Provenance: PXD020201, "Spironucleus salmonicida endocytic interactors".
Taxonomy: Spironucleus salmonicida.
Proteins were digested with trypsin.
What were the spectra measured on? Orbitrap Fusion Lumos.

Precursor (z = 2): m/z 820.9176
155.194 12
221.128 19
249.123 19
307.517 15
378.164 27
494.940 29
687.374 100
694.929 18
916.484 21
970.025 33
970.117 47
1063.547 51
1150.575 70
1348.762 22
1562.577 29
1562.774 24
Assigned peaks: 687.37 y6, 1150.58 y10, 1063.55 y9, 378.16 b3, 916.48 y8, 249.12 b2, 221.13 a2
Assignment: TFELSFTQPSQISR
Posterior probability: 90%
Competing matches: -
PTMs: none
Theoretical neutral mass: 1639.8206 Da
Precursor error: +0.0 ppm
Intensity explained: 57%
Backbone bonds with an ion: 6 of 13
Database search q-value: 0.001
Protein: Uncharacterized protein (SS50377_19022, V6LA65)
Organism: Spironucleus salmonicida
Precursor neutral mass: 1639.821 Da
Stretches of unproven order: T1-F2, T7-Q8, P9-R14